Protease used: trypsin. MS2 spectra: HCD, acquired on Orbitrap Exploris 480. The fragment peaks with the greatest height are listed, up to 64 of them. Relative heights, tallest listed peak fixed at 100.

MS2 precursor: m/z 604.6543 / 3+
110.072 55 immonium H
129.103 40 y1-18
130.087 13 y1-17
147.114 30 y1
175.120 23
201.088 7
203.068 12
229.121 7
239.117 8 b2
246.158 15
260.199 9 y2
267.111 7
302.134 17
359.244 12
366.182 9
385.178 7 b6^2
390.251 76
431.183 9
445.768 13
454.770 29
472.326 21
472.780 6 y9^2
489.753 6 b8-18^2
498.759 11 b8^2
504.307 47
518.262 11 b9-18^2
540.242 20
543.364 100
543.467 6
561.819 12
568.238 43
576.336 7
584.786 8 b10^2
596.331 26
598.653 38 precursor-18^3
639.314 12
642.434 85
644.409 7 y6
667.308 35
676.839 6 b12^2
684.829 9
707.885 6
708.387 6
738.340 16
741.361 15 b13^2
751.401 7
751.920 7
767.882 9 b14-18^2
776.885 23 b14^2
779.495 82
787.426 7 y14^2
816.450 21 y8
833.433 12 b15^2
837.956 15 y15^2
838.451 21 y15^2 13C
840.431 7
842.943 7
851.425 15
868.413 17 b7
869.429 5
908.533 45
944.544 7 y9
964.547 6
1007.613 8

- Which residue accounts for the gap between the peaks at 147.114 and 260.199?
  Gap: 113.085 | Match: leucine or isoleucine (L/I) | Residue mass: 113.084

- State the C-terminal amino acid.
  Lysine, K.

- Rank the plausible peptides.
  HTNREMVKGDLAEALK
Estimated confidence: very strong, 99%
Looks chimeric with: SDVEHVALLAR/2 at m/z 605.34, with y1 = 175.120 | b2 = 203.068 | y2 = 246.158 | b3 = 302.134 | y3 = 359.244 | b4 = 431.183 | y4 = 472.326 | y5 = 543.364 | b5 = 568.238 | y6 = 642.434 | b6 = 667.308 | y7 = 779.495 | y8 = 908.533 | y9 = 1007.613